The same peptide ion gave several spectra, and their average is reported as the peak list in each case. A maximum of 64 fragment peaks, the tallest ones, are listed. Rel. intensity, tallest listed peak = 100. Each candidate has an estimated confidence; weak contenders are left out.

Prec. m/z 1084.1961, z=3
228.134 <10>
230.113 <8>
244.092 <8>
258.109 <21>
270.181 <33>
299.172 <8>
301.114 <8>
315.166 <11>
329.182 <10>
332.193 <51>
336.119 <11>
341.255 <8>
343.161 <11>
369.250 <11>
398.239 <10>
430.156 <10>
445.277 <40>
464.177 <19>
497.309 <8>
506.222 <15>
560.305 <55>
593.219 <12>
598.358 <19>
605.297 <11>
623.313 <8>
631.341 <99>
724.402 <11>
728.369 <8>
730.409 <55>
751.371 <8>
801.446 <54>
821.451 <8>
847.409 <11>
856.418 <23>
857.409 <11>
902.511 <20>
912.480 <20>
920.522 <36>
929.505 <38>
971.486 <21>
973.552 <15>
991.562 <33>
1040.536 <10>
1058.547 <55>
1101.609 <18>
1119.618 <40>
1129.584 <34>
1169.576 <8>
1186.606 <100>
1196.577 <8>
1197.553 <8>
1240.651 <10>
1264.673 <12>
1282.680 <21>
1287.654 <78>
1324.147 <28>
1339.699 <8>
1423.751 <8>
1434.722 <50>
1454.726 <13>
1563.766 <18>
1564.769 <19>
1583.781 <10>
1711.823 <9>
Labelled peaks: y12 1423.751; y25++ 1454.726; b2 228.134; b3 343.161; b4 506.222; b5 605.297; b11++ 623.313; b15++ 857.409; y18-H2O++ 1058.547; a3 315.166
Top candidate: QVDYVPGTPC(+57.02)KPDQQNGIWIVQAHEWGK
Match probability: 90%
Formula: C146H216N40O43S; Calculated monoisotopic mass: 3249.5666 Da; Bonds covered: 7 of 27; From protein: Protein UshA (ushA, P07024); Protein positions: 266-293; Order not shown by the fragments: Q1-V2, P6-K11, P12-Q15, G17-K28

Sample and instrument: organism=Escherichia coli. For these spectra the fragmentation method was HCD.